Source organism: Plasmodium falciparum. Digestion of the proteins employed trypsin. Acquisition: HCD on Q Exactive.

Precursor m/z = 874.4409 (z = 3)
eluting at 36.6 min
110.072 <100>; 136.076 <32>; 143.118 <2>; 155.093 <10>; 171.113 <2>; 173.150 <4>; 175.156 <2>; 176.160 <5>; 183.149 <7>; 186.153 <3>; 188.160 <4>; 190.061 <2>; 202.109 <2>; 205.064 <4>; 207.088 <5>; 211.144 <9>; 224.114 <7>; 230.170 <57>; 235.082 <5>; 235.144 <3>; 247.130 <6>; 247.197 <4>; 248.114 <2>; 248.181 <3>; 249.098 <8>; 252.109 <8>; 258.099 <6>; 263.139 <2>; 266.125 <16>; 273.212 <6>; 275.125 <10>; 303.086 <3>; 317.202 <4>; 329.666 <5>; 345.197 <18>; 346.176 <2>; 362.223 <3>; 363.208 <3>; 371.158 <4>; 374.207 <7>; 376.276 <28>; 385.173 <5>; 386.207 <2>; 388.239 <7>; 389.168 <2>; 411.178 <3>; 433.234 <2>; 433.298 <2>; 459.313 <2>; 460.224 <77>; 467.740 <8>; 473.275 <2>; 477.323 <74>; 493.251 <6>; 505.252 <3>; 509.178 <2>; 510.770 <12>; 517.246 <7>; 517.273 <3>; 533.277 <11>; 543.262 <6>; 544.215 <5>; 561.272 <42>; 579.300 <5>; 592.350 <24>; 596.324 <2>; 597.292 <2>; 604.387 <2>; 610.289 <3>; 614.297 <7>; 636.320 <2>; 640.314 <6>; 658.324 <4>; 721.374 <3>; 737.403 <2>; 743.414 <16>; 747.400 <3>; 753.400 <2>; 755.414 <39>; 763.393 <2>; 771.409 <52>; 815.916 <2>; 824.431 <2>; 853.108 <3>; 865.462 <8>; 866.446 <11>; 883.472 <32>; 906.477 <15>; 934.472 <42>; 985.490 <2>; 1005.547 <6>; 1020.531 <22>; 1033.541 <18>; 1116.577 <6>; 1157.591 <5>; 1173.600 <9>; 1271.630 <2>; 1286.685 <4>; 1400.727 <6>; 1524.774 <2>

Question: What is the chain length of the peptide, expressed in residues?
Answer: 18 residues long.

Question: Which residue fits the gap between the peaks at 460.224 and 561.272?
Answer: The gap is 101.048, which matches threonine (T), residue mass 101.048.

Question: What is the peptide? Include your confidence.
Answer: (tmt)-DDTPIYVM(ox)GINHHQYDTK(tmt)
Match confidence: high

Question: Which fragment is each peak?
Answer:
* 376.276 = y1
* 477.323 = y2
* 592.350 = y3
* 755.414 = y4
* 883.472 = y5
* 1020.531 = y6
* 510.770 = y6 2+
* 1157.591 = y7
* 579.300 = y7 2+
* 1271.630 = y8
* 636.320 = y8 2+
* 721.374 = y10 2+
* 345.197 = b1
* 460.224 = b2
* 561.272 = b3
* 658.324 = b4
* 771.409 = b5
* 934.472 = b6
* 1033.541 = b7
* 459.313 = y2-H2O
* 737.403 = y4-H2O
* 865.462 = y5-H2O
* 866.446 = y5-NH3
* 433.234 = y5-H2O 2+
* 1524.774 = y11-CH4SO
* 543.262 = b3-H2O
* 640.314 = b4-H2O
* 753.400 = b5-H2O
* 1116.577 = b8-CH4SO
* 1173.600 = b9-CH4SO
* 1286.685 = b10-CH4SO
* 1400.727 = b11-CH4SO
* 317.202 = a1
* 533.277 = a3
* 743.414 = a5
* 906.477 = a6
* 1005.547 = a7
* 853.108 = prec-CH4SO 3+
* 143.118 = int GI-CO
* 171.113 = int GI
* 183.149 = int PI-CO
* 205.064 = int M(ox)G
* 211.144 = int PI
* 224.114 = int NH-CO
* 235.144 = int YV-CO
* 247.130 = int HH-CO
* 252.109 = int NH
* 263.139 = int YV
* 266.125 = int HQ
* 275.125 = int HH
* 374.207 = int PIY
* 389.168 = int NHH
* 473.275 = int PIYV
* 544.215 = int HQYD
* 110.072 = imm. H
* 136.076 = imm. Y
* 230.170 = whole tag

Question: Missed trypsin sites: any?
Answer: Zero.